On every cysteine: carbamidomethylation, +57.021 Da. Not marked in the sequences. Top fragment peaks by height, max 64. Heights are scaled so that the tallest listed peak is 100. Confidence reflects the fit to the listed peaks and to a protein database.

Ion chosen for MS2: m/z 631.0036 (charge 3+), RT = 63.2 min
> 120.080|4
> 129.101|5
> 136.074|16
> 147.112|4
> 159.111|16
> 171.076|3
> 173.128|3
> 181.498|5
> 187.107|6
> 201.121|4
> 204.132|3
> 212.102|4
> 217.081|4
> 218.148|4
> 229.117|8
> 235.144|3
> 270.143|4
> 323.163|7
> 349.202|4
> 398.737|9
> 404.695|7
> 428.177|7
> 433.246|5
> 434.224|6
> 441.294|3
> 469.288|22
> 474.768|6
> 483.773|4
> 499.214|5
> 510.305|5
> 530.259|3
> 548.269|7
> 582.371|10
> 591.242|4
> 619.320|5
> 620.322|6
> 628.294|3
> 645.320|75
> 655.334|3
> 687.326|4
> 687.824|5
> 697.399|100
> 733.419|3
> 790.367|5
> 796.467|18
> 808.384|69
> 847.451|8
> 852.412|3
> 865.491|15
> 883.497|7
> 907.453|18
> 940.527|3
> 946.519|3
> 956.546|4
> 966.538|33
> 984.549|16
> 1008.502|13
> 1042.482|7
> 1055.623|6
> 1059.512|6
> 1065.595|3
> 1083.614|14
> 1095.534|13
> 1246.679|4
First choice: RGVGVLDVSTVYPNSEAK (very high)
Calculated monoisotopic mass: 1889.9847 Da
Precursor error: +2.3 ppm
Matched intensity: 86%
Bonds covered: 12 of 17
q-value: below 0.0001
Source protein: Uncharacterized protein (TGME49_217680, S8EUV4)
Residues: 528-545
Taxon: Toxoplasma gondii
Measured neutral mass: 1889.989 Da
Order not fixed by the main ion series: R1-V5, S15-E16
Explained peaks: y(1)-H2O at 129.101 | immonium Y at 136.074 | y(1) at 147.112 | int(VS-CO) at 159.111 | int(VS) at 187.107 | y(2)-NH3 at 201.121 | int(PN) at 212.102 | int(SE) at 217.081 | y(2) at 218.148 | int(LD) at 229.117 | b(5)^2 at 235.144 | y(6)^2 at 323.163 | b(7)^2 at 349.202 | b(8)^2 at 398.737 | y(7)^2 at 404.695 | int(PNSE) at 428.177 | b(9)-H2O^2 at 433.246 | y(4) at 434.224 | a(5) at 441.294 | b(5) at 469.288 | b(10)-H2O^2 at 483.773 | int(PNSEA) at 499.214 | y(5)-H2O at 530.259 | y(5) at 548.269 | b(6) at 582.371 | y(6)-NH3 at 628.294 | y(6) at 645.320 | b(7) at 697.399 | y(7)-H2O at 790.367 | b(8) at 796.467 | y(7) at 808.384 | b(9)-H2O at 865.491 | b(9) at 883.497 | y(8) at 907.453 | a(10) at 956.546 | b(10)-H2O at 966.538 | b(10) at 984.549 | y(9) at 1008.502 | a(11) at 1055.623 | b(11)-H2O at 1065.595 | b(11) at 1083.614 | y(10) at 1095.534 | b(12) at 1246.679

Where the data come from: Organism: Toxoplasma gondii ME49. Sample details: strain: ME49; extract: in-gel tryptic digest. Proteins were digested with trypsin. Measurements were performed with Orbitrap Eclipse as the instrument.